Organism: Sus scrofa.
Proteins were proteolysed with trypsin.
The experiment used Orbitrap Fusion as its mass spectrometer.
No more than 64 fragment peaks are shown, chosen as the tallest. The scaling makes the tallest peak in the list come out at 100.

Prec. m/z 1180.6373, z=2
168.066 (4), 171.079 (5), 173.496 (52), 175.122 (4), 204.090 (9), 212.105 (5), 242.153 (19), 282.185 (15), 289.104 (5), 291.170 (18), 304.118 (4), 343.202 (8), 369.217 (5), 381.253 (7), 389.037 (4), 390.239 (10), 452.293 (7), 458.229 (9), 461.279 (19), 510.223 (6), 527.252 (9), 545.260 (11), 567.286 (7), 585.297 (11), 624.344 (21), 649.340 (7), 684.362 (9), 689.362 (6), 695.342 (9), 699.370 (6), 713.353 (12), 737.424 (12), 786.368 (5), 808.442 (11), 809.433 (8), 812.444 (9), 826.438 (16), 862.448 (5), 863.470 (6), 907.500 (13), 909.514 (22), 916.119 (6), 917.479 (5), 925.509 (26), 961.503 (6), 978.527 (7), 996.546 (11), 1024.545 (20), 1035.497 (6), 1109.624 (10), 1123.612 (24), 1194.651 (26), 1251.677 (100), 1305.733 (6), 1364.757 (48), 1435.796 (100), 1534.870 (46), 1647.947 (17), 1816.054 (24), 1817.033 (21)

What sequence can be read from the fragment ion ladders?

The neutral mass of the precursor (m/z 1180.6373, 2+) is 2359.260 Da.

y ladder (C-terminus first), start = water + proton (19.018):
y? 291.170: +272.152 = a stretch that the mass alone does not identify
y? 390.239: +99.069 = V
y? 461.279: +71.040 = A
y? 624.344: +163.065 = Y
y? 737.424: +113.080 = L/I
y? 909.514: +172.090 = a gap that could be A + T
y? 1024.545: +115.031 = D
y? 1123.612: +99.067 = V
y? 1194.651: +71.039 = A
y? 1251.677: +57.026 = G
y? 1364.757: +113.080 = L/I
y? 1435.796: +71.039 = A
y? 1534.870: +99.074 = V
y? 1647.947: +113.077 = L/I
y? 1816.054: +168.107 = a gap that could be A + P
Interval from the last y ion to the full peptide (MH+): 544.21 = a stretch that the mass alone does not identify

b-ion ladder, read starting at the N-terminus, from a single proton (1.007):
b2 242.153: +241.146 = a gap that could be L/I + Q
b3 343.202: +101.049 = T
b4 458.229: +115.027 = D
b5 545.260: +87.031 = S
b7 713.353: +168.093 = a gap that could be A + P
b8 826.438: +113.085 = L/I
b9 925.509: +99.071 = V
b10 996.546: +71.037 = A
b11 1109.624: +113.078 = L/I

Reading, N- to C-terminus: {241.146}TDS{168.093}LVALGAVD{172.090}LYAV{272.152} (unresolved stretches are given as masses). L stands for leucine or isoleucine, which have the same mass.

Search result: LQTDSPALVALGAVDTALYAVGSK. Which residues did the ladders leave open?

LQ weighs 241.143, for the gap of 241.146.
PA weighs 168.090, for the gap of 168.093.
TA weighs 172.085, for the gap of 172.090.
GSK weighs 272.148, for the gap of 272.152.
The whole peptide comes to 2359.263 Da, against 2359.260 measured.

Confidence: 99%
Interpreted peaks:
ion	m/z
b2	242.15
int(PAL)	282.19
y3	291.17
int(TDS)	304.12
b3	343.20
int(SPAL)	369.22
int(PALV)	381.25
y4	390.24
int(PALVA)	452.29
b4	458.23
y5	461.28
b5-H2O	527.25
b5	545.26
y6	624.34
b7-H2O	695.34
b7	713.35
y7	737.42
b8	826.44
b9-H2O	907.50
y9	909.51
b9	925.51
b10-H2O	978.53
b10	996.55
y10	1024.55
b11	1109.62
y11	1123.61
y12	1194.65
y13	1251.68
y14	1364.76
y15	1435.80
y16	1534.87
y17	1647.95
y19	1816.05